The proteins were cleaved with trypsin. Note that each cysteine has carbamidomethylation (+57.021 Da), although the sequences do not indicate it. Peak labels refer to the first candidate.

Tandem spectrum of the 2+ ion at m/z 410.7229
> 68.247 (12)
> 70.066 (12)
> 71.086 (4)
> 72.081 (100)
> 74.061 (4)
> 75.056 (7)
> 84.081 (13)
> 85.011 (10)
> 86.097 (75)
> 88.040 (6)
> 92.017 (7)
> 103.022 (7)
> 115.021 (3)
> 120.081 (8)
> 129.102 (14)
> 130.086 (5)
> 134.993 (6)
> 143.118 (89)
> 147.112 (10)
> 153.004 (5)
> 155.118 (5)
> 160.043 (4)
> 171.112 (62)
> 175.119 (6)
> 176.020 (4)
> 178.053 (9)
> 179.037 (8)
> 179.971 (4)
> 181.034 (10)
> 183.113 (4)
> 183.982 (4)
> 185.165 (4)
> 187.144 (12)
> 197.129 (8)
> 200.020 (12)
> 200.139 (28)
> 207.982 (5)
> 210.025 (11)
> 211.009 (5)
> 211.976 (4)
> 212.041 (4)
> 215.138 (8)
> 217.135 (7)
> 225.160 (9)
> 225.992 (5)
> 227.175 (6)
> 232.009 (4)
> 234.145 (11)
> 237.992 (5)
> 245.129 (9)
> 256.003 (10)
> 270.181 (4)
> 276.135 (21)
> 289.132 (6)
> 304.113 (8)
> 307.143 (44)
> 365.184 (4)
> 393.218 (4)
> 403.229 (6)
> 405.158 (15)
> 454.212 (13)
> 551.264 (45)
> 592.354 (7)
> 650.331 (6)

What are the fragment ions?
147.112 [y1 +K], 307.143 [y2 +C], 454.212 [y3 +F], 551.264 [y4 +P], 276.135 [y4^2+], 650.331 [y5 +V], 171.112 [b2 +GI], 270.181 [b3 +V], 129.102 [y1-H2O], 130.086 [y1-NH3], 289.132 [y2-H2O], 143.118 [a2], 197.129 [int(VP)], 217.135 [int(PF-CO)], 245.129 [int(PF)], 405.158 [int(PFC)], 70.066 [immonium P], 72.081 [immonium V], 84.081 [immonium K-NH3], 86.097 [immonium L/I], 120.081 [immonium F]

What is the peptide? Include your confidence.
  GIVPFCK (secure)

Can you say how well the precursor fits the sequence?
Theory gives m/z 410.7229; the error is then -0.1 ppm.

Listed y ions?
y1, y2, y3, y4 and y5.

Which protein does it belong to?
Eukaryotic initiation factor 4A-1 (EIF4A1, P41376), residues 69 to 75 (shared; other genes: 4).

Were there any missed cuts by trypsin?
Zero.